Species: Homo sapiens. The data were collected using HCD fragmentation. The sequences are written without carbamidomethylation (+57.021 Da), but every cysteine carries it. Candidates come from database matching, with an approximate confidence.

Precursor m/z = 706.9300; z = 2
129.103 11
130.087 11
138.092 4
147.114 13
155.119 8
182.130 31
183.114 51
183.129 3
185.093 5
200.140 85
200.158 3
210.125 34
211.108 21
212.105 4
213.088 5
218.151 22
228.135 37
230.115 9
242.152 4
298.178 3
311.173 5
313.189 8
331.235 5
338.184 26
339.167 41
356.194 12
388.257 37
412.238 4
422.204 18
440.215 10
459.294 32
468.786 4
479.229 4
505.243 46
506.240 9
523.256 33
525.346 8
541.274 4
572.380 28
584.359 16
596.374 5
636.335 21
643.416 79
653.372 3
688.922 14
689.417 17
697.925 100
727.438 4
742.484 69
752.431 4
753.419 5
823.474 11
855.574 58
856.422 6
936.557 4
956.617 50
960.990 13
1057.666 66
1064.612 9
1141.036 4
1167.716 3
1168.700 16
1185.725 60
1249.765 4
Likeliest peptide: QVQTTLVALAGLAK [0.99]
PTMs: none
Monoisotopic mass: 1411.8399 Da
Backbone bonds with an ion: 12 of 13
Neutral mass: 1411.845 Da
Peak identities: y1-H2O 129.103 | y1-NH3 130.087 | y1 147.114 | a2 200.140 | b2-H2O 210.125 | b2-NH3 211.108 | int. QT-H2O 212.105 | y2 218.151 | b2 228.135 | int. QT 230.115 | int. LAG 242.152 | int. ALAG 313.189 | y3 331.235 | b3-H2O 338.184 | b3-NH3 339.167 | b3 356.194 | y4 388.257 | b4-NH3 440.215 | y5 459.294 | y6 572.380 | y12-H2O++ 584.359 | y7 643.416 | prec-H2O++ 697.925 | y8 742.484 | b7-H2O 752.431 | b7-NH3 753.419 | b8-H2O 823.474 | y9 855.574 | b9-H2O 936.557 | y10 956.617 | y11 1057.666 | b11-H2O 1064.612 | y12-H2O 1167.716 | y12-NH3 1168.700 | y12 1185.725